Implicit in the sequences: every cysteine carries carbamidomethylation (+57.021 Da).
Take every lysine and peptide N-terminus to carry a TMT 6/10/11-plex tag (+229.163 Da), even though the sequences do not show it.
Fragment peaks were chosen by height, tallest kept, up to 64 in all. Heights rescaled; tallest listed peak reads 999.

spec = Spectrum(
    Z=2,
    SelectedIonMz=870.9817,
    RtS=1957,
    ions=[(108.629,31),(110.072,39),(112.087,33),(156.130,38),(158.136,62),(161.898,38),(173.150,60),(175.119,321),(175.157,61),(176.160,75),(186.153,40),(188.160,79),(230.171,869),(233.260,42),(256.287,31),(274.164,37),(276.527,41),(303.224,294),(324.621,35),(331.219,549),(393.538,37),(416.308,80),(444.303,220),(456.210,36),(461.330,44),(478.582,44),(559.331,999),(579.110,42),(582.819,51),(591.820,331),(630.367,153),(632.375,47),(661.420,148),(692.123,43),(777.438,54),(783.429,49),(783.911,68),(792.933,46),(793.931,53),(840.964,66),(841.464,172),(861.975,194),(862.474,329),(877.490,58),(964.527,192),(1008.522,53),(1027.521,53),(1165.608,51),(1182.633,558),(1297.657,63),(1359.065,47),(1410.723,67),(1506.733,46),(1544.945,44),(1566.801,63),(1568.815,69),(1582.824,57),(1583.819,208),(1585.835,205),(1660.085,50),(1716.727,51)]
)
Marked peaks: 112.087: R-NH3 immonium; 175.119: y1; 230.171: tag ion; 303.224: a1; 331.219: b1; 416.308: a2; 444.303: b2; 559.331: b3; 582.819: y8-H2O²⁺; 591.820: y8²⁺; 630.367: b4; 661.420: y3; 777.438: b5; 861.975: precursor-H2O²⁺; 862.474: precursor-NH3²⁺; 877.490: y5; 964.527: y6; 1165.608: y8-NH3; 1182.633: y8; 1297.657: y9
Possible identities:
- TLDAFSSEKER, probability 0.99
Mods: only the fixed ones; Elemental formula: C70[13C]8H127N17[15N]2O25; Error: +1.7 ppm; Intensity explained: 69%; Bonds covered: 8 of 10; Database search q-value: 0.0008; Protein: Serine/threonine-protein phosphatase CPPED1 (Cpped1, Q8BFS6); Position in protein: 17-27; Taxon: Mus musculus; Observed mass: 1739.949 Da; Order not fixed by the main ion series: S7-E8, K9-E10

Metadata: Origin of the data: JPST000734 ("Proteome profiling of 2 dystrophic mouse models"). The specimen is from Mus musculus. The proteins were cleaved with trypsin. Instrument: Q Exactive, HCD.